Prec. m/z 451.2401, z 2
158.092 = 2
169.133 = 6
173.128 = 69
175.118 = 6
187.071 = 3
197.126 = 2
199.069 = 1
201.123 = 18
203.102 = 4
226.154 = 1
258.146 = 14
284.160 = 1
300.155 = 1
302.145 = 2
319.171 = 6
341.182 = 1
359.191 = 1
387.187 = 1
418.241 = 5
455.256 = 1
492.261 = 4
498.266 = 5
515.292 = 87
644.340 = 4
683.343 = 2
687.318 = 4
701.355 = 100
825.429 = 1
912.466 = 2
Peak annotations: {"175.118": "y1", "319.171": "y3", "418.241": "y4", "515.292": "y5", "644.340": "y6", "701.355": "y7", "201.123": "b2", "258.146": "b3", "387.187": "b4", "158.092": "y1-NH3", "302.145": "y3-NH3", "498.266": "y5-NH3", "683.343": "y7-H2O", "173.128": "a2", "359.191": "a4", "169.133": "int PV-CO", "187.071": "int GE", "197.126": "int PV", "284.160": "int PVS", "300.155": "int IGE", "341.182": "int PVSG"}
Call: SIGEPVSGR
Assignment confidence: 99%
Other possibilities: nothing close
Theoretical neutral mass: 900.4665 Da
Precursor error: -0.9 ppm
Explained intensity: 95%
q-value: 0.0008
Measured neutral mass: 900.466 Da
Residues whose order the peaks leave open: S1-I2, S7-G8

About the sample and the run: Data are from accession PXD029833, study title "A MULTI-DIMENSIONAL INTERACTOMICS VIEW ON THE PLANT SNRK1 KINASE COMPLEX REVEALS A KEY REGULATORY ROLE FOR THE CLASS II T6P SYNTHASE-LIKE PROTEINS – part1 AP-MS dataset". This sample is of Arabidopsis thaliana origin. Cleaved with trypsin.